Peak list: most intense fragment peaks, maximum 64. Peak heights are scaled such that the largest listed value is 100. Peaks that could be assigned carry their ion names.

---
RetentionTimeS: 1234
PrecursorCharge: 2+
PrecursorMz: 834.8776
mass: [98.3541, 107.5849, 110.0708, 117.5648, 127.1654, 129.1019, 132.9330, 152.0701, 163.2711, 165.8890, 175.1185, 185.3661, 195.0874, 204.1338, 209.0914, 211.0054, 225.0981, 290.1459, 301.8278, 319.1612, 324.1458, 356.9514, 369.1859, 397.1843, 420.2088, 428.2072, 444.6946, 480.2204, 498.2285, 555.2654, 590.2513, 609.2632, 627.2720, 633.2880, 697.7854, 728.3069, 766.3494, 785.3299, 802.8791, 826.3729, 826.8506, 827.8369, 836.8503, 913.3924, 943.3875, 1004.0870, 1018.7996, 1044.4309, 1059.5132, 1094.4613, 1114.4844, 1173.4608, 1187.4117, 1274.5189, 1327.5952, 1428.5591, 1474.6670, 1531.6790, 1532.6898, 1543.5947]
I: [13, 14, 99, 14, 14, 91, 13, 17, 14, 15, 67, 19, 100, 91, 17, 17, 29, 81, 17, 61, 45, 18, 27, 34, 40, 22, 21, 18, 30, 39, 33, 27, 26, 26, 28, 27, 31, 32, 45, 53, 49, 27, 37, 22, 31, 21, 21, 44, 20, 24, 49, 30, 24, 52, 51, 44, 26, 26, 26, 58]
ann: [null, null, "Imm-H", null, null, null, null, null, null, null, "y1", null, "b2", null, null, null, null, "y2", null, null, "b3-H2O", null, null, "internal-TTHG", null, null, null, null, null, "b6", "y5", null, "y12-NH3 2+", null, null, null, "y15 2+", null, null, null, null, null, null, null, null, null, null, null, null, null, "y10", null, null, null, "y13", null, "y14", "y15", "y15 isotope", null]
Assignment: HGFGGVGQTTHGQDDR
Probability correct: 0.90
Modifications: none; Monoisotopic mass: 1667.7400 Da; Precursor mass error: +0.4 ppm; Matched intensity: 35%; Bond coverage: 7 of 15; From protein: Large ribosomal subunit protein uL3 (rplC, A0A0S3UJT6); Location: 123-138; Organism: Prevotella intermedia

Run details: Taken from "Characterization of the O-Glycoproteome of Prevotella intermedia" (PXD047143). This sample is of Prevotella intermedia ATCC 25611 = DSM 20706 origin. Conditions of this sample: strain: ATCC 25611. Digestion was done with trypsin. The experiment used Orbitrap Fusion Lumos as its mass spectrometer.